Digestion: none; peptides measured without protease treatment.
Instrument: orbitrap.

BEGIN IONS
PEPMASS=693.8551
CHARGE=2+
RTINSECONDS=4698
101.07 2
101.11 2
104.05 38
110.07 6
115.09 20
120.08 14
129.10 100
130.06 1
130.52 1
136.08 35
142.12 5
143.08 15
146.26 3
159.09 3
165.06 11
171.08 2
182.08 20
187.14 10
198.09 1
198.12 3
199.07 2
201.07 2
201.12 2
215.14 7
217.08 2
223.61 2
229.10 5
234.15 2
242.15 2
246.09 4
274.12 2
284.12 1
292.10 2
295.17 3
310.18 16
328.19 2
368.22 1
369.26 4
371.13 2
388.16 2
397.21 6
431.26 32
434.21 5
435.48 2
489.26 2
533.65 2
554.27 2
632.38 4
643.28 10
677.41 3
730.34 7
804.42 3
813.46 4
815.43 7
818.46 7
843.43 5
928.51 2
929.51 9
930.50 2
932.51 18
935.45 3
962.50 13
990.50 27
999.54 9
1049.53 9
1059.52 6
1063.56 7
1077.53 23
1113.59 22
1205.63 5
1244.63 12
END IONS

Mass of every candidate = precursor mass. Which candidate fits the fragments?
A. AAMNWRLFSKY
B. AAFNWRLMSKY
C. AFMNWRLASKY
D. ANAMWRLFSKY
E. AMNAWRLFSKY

A fits best.

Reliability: 99%
Assignments:
  104.05 M immonium
  136.08 Y immonium
  990.50 b8
  1077.53 b9
  1113.59 y8
  182.08 y1
  115.09 a2
  310.18 y2
  143.08 b2
  120.08 F immonium
  962.50 a8
  1244.63 y9
  1049.53 a9
  999.54 y7
  730.34 b6
  815.43 a7
  397.21 y3
  1059.52 b9-H2O
  843.43 b7
  1205.63 b10
  813.46 y6
  246.09 MN internal
  159.09 W immonium
  388.16 b4
  101.11 K immonium
  274.12 b3